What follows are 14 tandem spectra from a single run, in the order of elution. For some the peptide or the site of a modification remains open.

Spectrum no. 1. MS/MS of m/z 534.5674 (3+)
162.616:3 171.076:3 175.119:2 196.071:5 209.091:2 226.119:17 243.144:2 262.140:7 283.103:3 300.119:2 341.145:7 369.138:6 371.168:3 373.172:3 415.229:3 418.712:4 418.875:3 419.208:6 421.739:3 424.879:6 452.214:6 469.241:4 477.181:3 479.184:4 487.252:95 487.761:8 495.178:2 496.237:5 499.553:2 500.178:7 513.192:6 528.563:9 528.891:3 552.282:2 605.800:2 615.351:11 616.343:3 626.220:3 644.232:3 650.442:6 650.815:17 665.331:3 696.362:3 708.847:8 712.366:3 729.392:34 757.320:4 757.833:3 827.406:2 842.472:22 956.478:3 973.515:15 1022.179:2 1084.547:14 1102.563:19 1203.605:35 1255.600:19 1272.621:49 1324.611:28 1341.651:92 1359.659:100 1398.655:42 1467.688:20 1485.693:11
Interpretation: SGS[+79.9663]STEMLNKPQDK
Confidence in the match: leaning
Not ruled out: SGSS[+79.9663]TEMLNKPQDK (doubtful)
The fragments leave the site open.
Fragment annotation (top candidate):
162.616 3 ?
171.076 3 ?
175.119 2 ?
196.071 5 ?
209.091 2 ?
226.119 17 internal-PQ
243.144 2 internal-NK
262.140 7 y2
283.103 3 ?
300.119 2 ?
341.145 7 internal-PQD
369.138 6 ?
371.168 3 ?
373.172 3 y3-NH3
415.229 3 ?
418.712 4 ?
418.875 3 ?
419.208 6 ?
421.739 3 y7^2
424.879 6 ?
452.214 6 ?
469.241 4 y4-H2O
477.181 3 ?
479.184 4 ?
487.252 95 y4
487.761 8 ?
495.178 2 ?
496.237 5 ?
499.553 2 ?
500.178 7 ?
513.192 6 ?
528.563 9 prec-H2O^3
528.891 3 prec-NH3^3
552.282 2 ?
605.800 2 ?
615.351 11 y5
616.343 3 ?
626.220 3 ?
644.232 3 ?
650.442 6 ?
650.815 17 ?
665.331 3 ?
696.362 3 ?
708.847 8 y13-H3PO4^2
712.366 3 y6-NH3
729.392 34 y6
757.320 4 ?
757.833 3 y13^2
827.406 2 ?
842.472 22 y7
956.478 3 y8-NH3
973.515 15 y8
1022.179 2 ?
1084.547 14 y9-H2O
1102.563 19 y9
1203.605 35 y10
1255.600 19 ?
1272.621 49 y11-H2O
1324.611 28 ?
1341.651 92 ?
1359.659 100 y12-H3PO4
1398.655 42 ?
1467.688 20 ?
1485.693 11 ?

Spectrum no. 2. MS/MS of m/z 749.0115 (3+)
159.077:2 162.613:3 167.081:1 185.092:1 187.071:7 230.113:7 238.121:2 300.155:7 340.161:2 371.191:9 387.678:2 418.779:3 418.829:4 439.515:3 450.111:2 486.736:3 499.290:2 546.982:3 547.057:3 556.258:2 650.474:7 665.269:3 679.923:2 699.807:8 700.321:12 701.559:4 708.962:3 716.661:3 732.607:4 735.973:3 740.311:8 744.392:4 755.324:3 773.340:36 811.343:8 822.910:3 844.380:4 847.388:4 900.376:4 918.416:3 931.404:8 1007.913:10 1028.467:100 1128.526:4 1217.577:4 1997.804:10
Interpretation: DALAKPSSDSSSAPSAPNQDDGK
Confidence in the match: fairly confident
Modifications: none; Backbone bonds with an ion: 9 of 22; Order taken from the database: D1-A2, P6-S10, S11-A13, P17-K23
Fragment annotation:
159.077 2 a2
162.613 3 ?
167.081 1 internal-PS-H2O
185.092 1 internal-PS
187.071 7 b2
230.113 7 ?
238.121 2 ?
300.155 7 b3
340.161 2 internal-PNQ
371.191 9 b4
387.678 2 ?
418.779 3 ?
418.829 4 ?
439.515 3 ?
450.111 2 ?
486.736 3 b10^2
499.290 2 b5
546.982 3 ?
547.057 3 ?
556.258 2 ?
650.474 7 ?
665.269 3 ?
679.923 2 ?
699.807 8 ?
700.321 12 ?
701.559 4 ?
708.962 3 ?
716.661 3 ?
732.607 4 ?
735.973 3 ?
740.311 8 ?
744.392 4 ?
755.324 3 y7-H2O
773.340 36 y7
811.343 8 ?
822.910 3 ?
844.380 4 y8
847.388 4 ?
900.376 4 ?
918.416 3 ?
931.404 8 y9
1007.913 10 ?
1028.467 100 y10
1128.526 4 b12-H2O
1217.577 4 b13
1997.804 10 ?

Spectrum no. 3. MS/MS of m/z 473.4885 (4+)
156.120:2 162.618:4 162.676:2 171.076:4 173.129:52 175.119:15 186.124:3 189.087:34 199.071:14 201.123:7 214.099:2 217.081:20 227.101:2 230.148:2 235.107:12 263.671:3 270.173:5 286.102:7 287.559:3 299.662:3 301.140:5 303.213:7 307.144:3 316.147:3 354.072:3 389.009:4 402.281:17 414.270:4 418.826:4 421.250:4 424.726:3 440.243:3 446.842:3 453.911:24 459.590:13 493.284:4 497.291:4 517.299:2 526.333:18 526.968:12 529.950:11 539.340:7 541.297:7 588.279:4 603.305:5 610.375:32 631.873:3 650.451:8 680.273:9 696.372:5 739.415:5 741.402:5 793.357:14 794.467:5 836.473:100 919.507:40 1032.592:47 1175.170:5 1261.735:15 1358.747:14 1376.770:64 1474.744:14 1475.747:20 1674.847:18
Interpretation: DTSLDTKLT[+79.9663]PEAHVKR
Confidence in the match: confident
Modifications: phosphorylation on T9; Backbone bonds with an ion: 11 of 15; Order taken from the database: D1-T2, T6-T9
Fragment annotation:
156.120 2 ?
162.618 4 ?
162.676 2 ?
171.076 4 ?
173.129 52 internal-SL-CO
175.119 15 y1
186.124 3 ?
189.087 34 a2
199.071 14 b2-H2O
201.123 7 internal-SL
214.099 2 ?
217.081 20 b2
227.101 2 internal-PE
230.148 2 internal-TK
235.107 12 ?
263.671 3 ?
270.173 5 y4^2
286.102 7 b3-H2O
287.559 3 ?
299.662 3 ?
301.140 5 ?
303.213 7 y2
307.144 3 ?
316.147 3 internal-SLD
354.072 3 ?
389.009 4 ?
402.281 17 y3
414.270 4 ?
418.826 4 ?
421.250 4 ?
424.726 3 ?
440.243 3 ?
446.842 3 ?
453.911 24 y11^3
459.590 13 ?
493.284 4 ?
497.291 4 ?
517.299 2 ?
526.333 18 ?
526.968 12 ?
529.950 11 y13^3
539.340 7 y4
541.297 7 ?
588.279 4 ?
603.305 5 ?
610.375 32 y5
631.873 3 ?
650.451 8 ?
680.273 9 ?
696.372 5 ?
739.415 5 y6
741.402 5 ?
793.357 14 ?
794.467 5 ?
836.473 100 y7
919.507 40 y8-H3PO4
1032.592 47 y9-H3PO4
1175.170 5 ?
1261.735 15 y11-H3PO4
1358.747 14 ?
1376.770 64 y12-H3PO4
1474.744 14 y12
1475.747 20 y12 M+1
1674.847 18 y14

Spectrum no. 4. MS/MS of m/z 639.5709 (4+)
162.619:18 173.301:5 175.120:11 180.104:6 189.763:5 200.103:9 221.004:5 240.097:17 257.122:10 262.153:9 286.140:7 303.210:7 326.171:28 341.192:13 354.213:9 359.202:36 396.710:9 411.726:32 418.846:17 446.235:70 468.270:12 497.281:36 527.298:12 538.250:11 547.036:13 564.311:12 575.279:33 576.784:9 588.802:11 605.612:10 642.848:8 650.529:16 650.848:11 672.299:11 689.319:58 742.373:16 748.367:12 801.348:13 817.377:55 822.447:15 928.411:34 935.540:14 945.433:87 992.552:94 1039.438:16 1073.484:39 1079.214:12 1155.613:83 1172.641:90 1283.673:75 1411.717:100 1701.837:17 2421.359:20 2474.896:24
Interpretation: RKPDPLDIGYQQAQQQNESPSR
Confidence in the match: confident
Modifications: none; Backbone bonds with an ion: 17 of 21; Order taken from the database: R1-D4, P5-L6
Fragment annotation:
162.619 18 ?
173.301 5 ?
175.120 11 y1
180.104 6 y3^2
189.763 5 ?
200.103 9 internal-QA
221.004 5 ?
240.097 17 ?
257.122 10 internal-QQ
262.153 9 y2
286.140 7 internal-DIG
303.210 7 ?
326.171 28 internal-DPL
341.192 13 y3-H2O
354.213 9 b6^2
359.202 36 y3
396.710 9 ?
411.726 32 b7^2
418.846 17 ?
446.235 70 y4
468.270 12 b8^2
497.281 36 b4
527.298 12 ?
538.250 11 internal-PDPLD
547.036 13 ?
564.311 12 ?
575.279 33 y5
576.784 9 ?
588.802 11 ?
605.612 10 ?
642.848 8 ?
650.529 16 ?
650.848 11 ?
672.299 11 y6-NH3
689.319 58 y6
742.373 16 ?
748.367 12 ?
801.348 13 ?
817.377 55 y7
822.447 15 b7
928.411 34 y8-NH3
935.540 14 b8
945.433 87 y8
992.552 94 b9
1039.438 16 ?
1073.484 39 y9
1079.214 12 ?
1155.613 83 b10
1172.641 90 ?
1283.673 75 b11
1411.717 100 b12
1701.837 17 ?
2421.359 20 ?
2474.896 24 ?

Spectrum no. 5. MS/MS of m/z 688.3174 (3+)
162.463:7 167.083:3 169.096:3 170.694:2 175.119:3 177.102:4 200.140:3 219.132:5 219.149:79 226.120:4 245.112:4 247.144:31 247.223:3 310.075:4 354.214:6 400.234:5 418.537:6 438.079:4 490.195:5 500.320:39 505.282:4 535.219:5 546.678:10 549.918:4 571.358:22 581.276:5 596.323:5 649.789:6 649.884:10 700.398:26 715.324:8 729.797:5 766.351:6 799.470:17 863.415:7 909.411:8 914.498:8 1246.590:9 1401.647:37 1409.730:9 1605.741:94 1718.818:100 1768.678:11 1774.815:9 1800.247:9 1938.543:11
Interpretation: FVLGFSS[+79.9663]DESDVEAPQKK
Confidence in the match: tentative
Not ruled out: FVLGFSSDES[+79.9663]DVEAPQKK (doubtful); FVLGFS[+79.9663]SDESDVEAPQKK (doubtful)
The fragments leave the site open.
Fragment annotation (top candidate):
162.463 7 ?
167.083 3 ?
169.096 3 internal-AP
170.694 2 ?
175.119 3 ?
177.102 4 ?
200.140 3 ?
219.132 5 ?
219.149 79 a2
226.120 4 internal-PQ
245.112 4 ?
247.144 31 b2
247.223 3 ?
310.075 4 ?
354.214 6 internal-PQK
400.234 5 y7^2
418.537 6 ?
438.079 4 ?
490.195 5 ?
500.320 39 y4
505.282 4 ?
535.219 5 ?
546.678 10 ?
549.918 4 ?
571.358 22 y5
581.276 5 ?
596.323 5 ?
649.789 6 ?
649.884 10 ?
700.398 26 y6
715.324 8 ?
729.797 5 ?
766.351 6 ?
799.470 17 y7
863.415 7 ?
909.411 8 ?
914.498 8 y8
1246.590 9 ?
1401.647 37 y13-H3PO4
1409.730 9 ?
1605.741 94 y15-H3PO4
1718.818 100 y16-H3PO4
1768.678 11 ?
1774.815 9 ?
1800.247 9 ?
1938.543 11 ?

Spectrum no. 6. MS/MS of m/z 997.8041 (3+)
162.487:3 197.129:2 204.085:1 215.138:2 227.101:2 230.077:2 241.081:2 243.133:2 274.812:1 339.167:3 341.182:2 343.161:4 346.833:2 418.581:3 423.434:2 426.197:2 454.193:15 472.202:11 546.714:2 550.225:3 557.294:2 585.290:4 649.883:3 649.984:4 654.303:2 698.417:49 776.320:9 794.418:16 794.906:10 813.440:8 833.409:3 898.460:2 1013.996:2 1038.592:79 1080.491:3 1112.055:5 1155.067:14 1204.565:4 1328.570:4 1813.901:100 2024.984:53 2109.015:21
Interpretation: ELNDISLT[+79.9663]PDPEPAHEDPKDPIAIER
Confidence in the match: leaning
Not ruled out: ELNDIS[+79.9663]LTPDPEPAHEDPKDPIAIER (doubtful)
The fragments leave the site open.
Fragment annotation (top candidate):
162.487 3 ?
197.129 2 ?
204.085 1 ?
215.138 2 a2
227.101 2 internal-PE
230.077 2 internal-ND
241.081 2 ?
243.133 2 b2
274.812 1 ?
339.167 3 b3-H2O
341.182 2 internal-DPK
343.161 4 internal-LND
346.833 2 ?
418.581 3 ?
423.434 2 ?
426.197 2 ?
454.193 15 b4-H2O
472.202 11 b4
546.714 2 ?
550.225 3 internal-PAHED
557.294 2 a5
585.290 4 b5
649.883 3 ?
649.984 4 ?
654.303 2 b6-H2O
698.417 49 y6
776.320 9 ?
794.418 16 ?
794.906 10 ?
813.440 8 y7
833.409 3 ?
898.460 2 ?
1013.996 2 ?
1038.592 79 y9
1080.491 3 ?
1112.055 5 ?
1155.067 14 y21-H3PO4^2
1204.565 4 ?
1328.570 4 ?
1813.901 100 y16
2024.984 53 ?
2109.015 21 y19-H3PO4

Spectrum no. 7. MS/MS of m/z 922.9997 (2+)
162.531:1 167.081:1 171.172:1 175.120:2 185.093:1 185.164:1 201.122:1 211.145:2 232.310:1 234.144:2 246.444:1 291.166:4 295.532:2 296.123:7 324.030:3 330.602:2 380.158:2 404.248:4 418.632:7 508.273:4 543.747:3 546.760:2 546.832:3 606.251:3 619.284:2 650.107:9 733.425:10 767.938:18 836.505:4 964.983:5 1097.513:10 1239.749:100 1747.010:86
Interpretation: LVS[+79.9663]PEPPPKGFLVIGSK
Confidence in the match: fairly confident
Modifications: phosphorylation on S3; Backbone bonds with an ion: 5 of 16; Order taken from the database: L1-S3, P4-E5, P6-V13, S16-K17
Fragment annotation:
162.531 1 ?
167.081 1 ?
171.172 1 ?
175.120 2 ?
185.093 1 ?
185.164 1 a2
201.122 1 ?
211.145 2 ?
232.310 1 ?
234.144 2 y2
246.444 1 ?
291.166 4 y3
295.532 2 ?
296.123 7 ?
324.030 3 ?
330.602 2 ?
380.158 2 b3
404.248 4 y4
418.632 7 ?
508.273 4 b5-H3PO4
543.747 3 ?
546.760 2 ?
546.832 3 ?
606.251 3 b5
619.284 2 ?
650.107 9 ?
733.425 10 y14^2
767.938 18 y15-H3PO4^2
836.505 4 ?
964.983 5 ?
1097.513 10 ?
1239.749 100 y12
1747.010 86 ?

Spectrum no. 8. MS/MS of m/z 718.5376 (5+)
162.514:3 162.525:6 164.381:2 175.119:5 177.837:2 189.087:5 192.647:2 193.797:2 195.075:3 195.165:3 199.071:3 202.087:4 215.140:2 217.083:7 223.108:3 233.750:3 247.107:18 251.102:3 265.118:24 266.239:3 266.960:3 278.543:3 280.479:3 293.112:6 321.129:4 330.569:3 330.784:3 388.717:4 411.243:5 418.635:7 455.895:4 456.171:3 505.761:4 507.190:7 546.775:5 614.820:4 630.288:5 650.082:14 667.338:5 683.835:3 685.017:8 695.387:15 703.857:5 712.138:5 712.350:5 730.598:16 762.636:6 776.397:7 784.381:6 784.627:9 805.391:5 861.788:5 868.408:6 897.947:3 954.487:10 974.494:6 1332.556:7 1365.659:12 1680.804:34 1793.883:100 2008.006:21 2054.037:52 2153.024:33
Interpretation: EYYSEADASHC[+57.0215]IQQILESVHHC[+57.0215]HVNGIVHR
Confidence in the match: fairly confident
Modifications: carbamidomethylation on C11 and carbamidomethylation on C22; Backbone bonds with an ion: 10 of 29; Order taken from the database: E1-Y2, S4-I15, S18-V19, H21-V24, N25-I27, V28-H29
Fragment annotation:
162.514 3 ?
162.525 6 ?
164.381 2 ?
175.119 5 y1
177.837 2 ?
189.087 5 ?
192.647 2 ?
193.797 2 ?
195.075 3 ?
195.165 3 ?
199.071 3 ?
202.087 4 ?
215.140 2 ?
217.083 7 ?
223.108 3 ?
233.750 3 ?
247.107 18 ?
251.102 3 ?
265.118 24 a2
266.239 3 ?
266.960 3 ?
278.543 3 ?
280.479 3 ?
293.112 6 b2
321.129 4 ?
330.569 3 ?
330.784 3 ?
388.717 4 ?
411.243 5 y3
418.635 7 ?
455.895 4 y11^3
456.171 3 b3
505.761 4 ?
507.190 7 ?
546.775 5 ?
614.820 4 y10^2
630.288 5 ?
650.082 14 ?
667.338 5 ?
683.835 3 ?
685.017 8 ?
695.387 15 y6
703.857 5 ?
712.138 5 ?
712.350 5 ?
730.598 16 ?
762.636 6 ?
776.397 7 y13^2
784.381 6 ?
784.627 9 ?
805.391 5 ?
861.788 5 ?
868.408 6 ?
897.947 3 ?
954.487 10 ?
974.494 6 ?
1332.556 7 ?
1365.659 12 y11
1680.804 34 y14
1793.883 100 y15
2008.006 21 ?
2054.037 52 ?
2153.024 33 ?

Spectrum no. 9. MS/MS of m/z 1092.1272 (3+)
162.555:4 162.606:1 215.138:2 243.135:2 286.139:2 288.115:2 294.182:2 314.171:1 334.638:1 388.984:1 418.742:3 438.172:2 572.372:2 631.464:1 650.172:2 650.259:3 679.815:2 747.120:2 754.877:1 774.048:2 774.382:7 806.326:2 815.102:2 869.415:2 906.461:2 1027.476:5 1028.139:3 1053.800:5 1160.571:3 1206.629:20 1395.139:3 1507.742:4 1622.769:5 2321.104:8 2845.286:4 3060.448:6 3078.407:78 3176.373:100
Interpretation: [+42.0106]-ALSLS[+79.9663]QDRS[+79.9663]FDDDDSVDGSRPSSAQAAFK
Confidence in the match: fairly confident
Modifications: acetylation on the N-terminus, phosphorylation on S5 and phosphorylation on S9; Backbone bonds with an ion: 7 of 28; Order taken from the database: A1-S3, L4-D12, S15-D17, G18-R20, P21-A27, F28-K29
Fragment annotation:
162.555 4 ?
162.606 1 ?
215.138 2 ?
243.135 2 ?
286.139 2 ?
288.115 2 ?
294.182 2 y2
314.171 1 b3
334.638 1 ?
388.984 1 ?
418.742 3 ?
438.172 2 ?
572.372 2 ?
631.464 1 ?
650.172 2 ?
650.259 3 ?
679.815 2 ?
747.120 2 ?
754.877 1 ?
774.048 2 ?
774.382 7 ?
806.326 2 ?
815.102 2 ?
869.415 2 y17^2
906.461 2 y9
1027.476 5 ?
1028.139 3 ?
1053.800 5 ?
1160.571 3 ?
1206.629 20 y12
1395.139 3 ?
1507.742 4 y15
1622.769 5 y16
2321.104 8 ?
2845.286 4 ?
3060.448 6 ?
3078.407 78 ?
3176.373 100 ?

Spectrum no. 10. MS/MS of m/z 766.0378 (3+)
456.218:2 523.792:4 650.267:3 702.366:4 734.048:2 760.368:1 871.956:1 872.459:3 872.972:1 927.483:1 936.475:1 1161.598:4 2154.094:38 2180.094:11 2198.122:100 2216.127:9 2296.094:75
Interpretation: RTS[+79.9663]EPIEIEDRLESLIC[+57.0215]R
Confidence in the match: leaning
Not ruled out: RT[+79.9663]SEPIEIEDRLESLIC[+57.0215]R (doubtful)
The fragments leave the site open.
Fragment annotation (top candidate):
456.218 2 b4-H3PO4
523.792 4 y8^2
650.267 3 ?
702.366 4 y11^2
734.048 2 ?
760.368 1 b12^2
871.956 1 y14^2
872.459 3 y7-H2O
872.972 1 ?
927.483 1 y15-H2O^2
936.475 1 y15^2
1161.598 4 y9
2154.094 38 ?
2180.094 11 ?
2198.122 100 ?
2216.127 9 ?
2296.094 75 prec

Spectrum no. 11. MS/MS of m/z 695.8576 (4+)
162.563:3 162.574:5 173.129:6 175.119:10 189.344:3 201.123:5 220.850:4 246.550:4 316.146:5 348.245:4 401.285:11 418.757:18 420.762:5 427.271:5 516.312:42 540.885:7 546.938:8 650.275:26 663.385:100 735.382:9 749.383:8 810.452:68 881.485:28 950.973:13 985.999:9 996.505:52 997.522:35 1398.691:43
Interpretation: LKENLGEGAKNDEVSSLDAFFDLIR
Confidence in the match: fairly confident
Modifications: none; Backbone bonds with an ion: 9 of 24; Order taken from the database: L1-E13, S15-L17
Fragment annotation:
162.563 3 ?
162.574 5 ?
173.129 6 internal-SL-CO
175.119 10 y1
189.344 3 ?
201.123 5 internal-SL
220.850 4 ?
246.550 4 ?
316.146 5 ?
348.245 4 ?
401.285 11 y3
418.757 18 ?
420.762 5 ?
427.271 5 ?
516.312 42 y4
540.885 7 ?
546.938 8 ?
650.275 26 ?
663.385 100 y5
735.382 9 ?
749.383 8 b14^2
810.452 68 y6
881.485 28 y7
950.973 13 ?
985.999 9 b19^2
996.505 52 y8
997.522 35 ?
1398.691 43 b13

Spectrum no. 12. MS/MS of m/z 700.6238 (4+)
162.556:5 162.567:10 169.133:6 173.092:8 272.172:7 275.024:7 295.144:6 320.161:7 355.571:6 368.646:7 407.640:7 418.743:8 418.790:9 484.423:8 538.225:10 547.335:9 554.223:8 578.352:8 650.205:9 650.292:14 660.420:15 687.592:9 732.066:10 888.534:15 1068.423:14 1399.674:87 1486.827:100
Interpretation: TAFFGEDVHIPVPALDTTEVLFKPR
Confidence in the match: fairly confident
Modifications: none; Backbone bonds with an ion: 7 of 24; Order taken from the database: T1-A2, F4-V12, P13-T18, E19-V20, F22-K23, P24-R25
Fragment annotation:
162.556 5 ?
162.567 10 ?
169.133 6 ?
173.092 8 b2
272.172 7 y2
275.024 7 ?
295.144 6 ?
320.161 7 b3
355.571 6 ?
368.646 7 ?
407.640 7 ?
418.743 8 ?
418.790 9 ?
484.423 8 ?
538.225 10 ?
547.335 9 y4
554.223 8 ?
578.352 8 ?
650.205 9 ?
650.292 14 ?
660.420 15 y5
687.592 9 ?
732.066 10 ?
888.534 15 y7
1068.423 14 ?
1399.674 87 ?
1486.827 100 y13

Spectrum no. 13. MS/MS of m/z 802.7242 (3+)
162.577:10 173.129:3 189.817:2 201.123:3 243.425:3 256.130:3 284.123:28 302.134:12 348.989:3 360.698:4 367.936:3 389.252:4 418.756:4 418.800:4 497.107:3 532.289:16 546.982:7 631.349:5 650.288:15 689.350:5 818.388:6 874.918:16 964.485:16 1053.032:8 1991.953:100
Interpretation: DSVIGWIEEM[+15.9949]LERDVNDNKK
Confidence in the match: fairly confident
Modifications: oxidation on M10; Backbone bonds with an ion: 6 of 19; Order taken from the database: D1-V3, G5-W6, M10-D17, N18-K20
Fragment annotation:
162.577 10 ?
173.129 3 ?
189.817 2 ?
201.123 3 ?
243.425 3 ?
256.130 3 ?
284.123 28 b3-H2O
302.134 12 b3
348.989 3 ?
360.698 4 ?
367.936 3 ?
389.252 4 y3
418.756 4 ?
418.800 4 ?
497.107 3 ?
532.289 16 ?
546.982 7 ?
631.349 5 ?
650.288 15 ?
689.350 5 y11^2
818.388 6 y13^2
874.918 16 y14^2
964.485 16 ?
1053.032 8 y17^2
1991.953 100 y16

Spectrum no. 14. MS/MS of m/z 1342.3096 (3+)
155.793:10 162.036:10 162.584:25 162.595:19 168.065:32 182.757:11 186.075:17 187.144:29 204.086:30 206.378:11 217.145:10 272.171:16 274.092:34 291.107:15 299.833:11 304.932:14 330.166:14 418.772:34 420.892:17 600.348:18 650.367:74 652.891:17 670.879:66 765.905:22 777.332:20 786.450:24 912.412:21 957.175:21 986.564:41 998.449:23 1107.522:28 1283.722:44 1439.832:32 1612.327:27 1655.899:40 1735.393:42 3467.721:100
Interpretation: TLDEPLS[+79.9663]ETDTLDLNDQELFSEVGPSITVSVAEKPR
Confidence in the match: tentative
Not ruled out: TLDEPLSETDT[+79.9663]LDLNDQELFSEVGPSITVSVAEKPR (doubtful); TLDEPLSET[+79.9663]DTLDLNDQELFSEVGPSITVSVAEKPR (doubtful)
The fragments leave the site open.
Fragment annotation (top candidate):
155.793 10 ?
162.036 10 ?
162.584 25 ?
162.595 19 ?
168.065 32 ?
182.757 11 ?
186.075 17 ?
187.144 29 a2
204.086 30 ?
206.378 11 ?
217.145 10 ?
272.171 16 y2
274.092 34 ?
291.107 15 ?
299.833 11 ?
304.932 14 ?
330.166 14 b3
418.772 34 ?
420.892 17 ?
600.348 18 y5
650.367 74 ?
652.891 17 ?
670.879 66 y13^2
765.905 22 ?
777.332 20 ?
786.450 24 y7
912.412 21 ?
957.175 21 ?
986.564 41 y9
998.449 23 ?
1107.522 28 ?
1283.722 44 y12
1439.832 32 y14
1612.327 27 ?
1655.899 40 y16
1735.393 42 ?
3467.721 100 ?

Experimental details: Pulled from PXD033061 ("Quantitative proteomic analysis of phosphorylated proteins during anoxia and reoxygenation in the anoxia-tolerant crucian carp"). In terms of species, the sample is from Carassius carassius. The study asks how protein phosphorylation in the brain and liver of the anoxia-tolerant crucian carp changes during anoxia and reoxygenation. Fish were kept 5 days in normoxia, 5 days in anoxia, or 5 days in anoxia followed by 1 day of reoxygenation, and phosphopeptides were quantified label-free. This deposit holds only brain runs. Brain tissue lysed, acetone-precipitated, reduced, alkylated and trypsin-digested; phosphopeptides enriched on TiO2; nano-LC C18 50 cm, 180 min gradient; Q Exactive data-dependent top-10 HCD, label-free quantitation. The sample: material: brain; extract: phosphopeptides (TiO2 enrichment). Digestion: trypsin. The spectra were recorded on Q Exactive.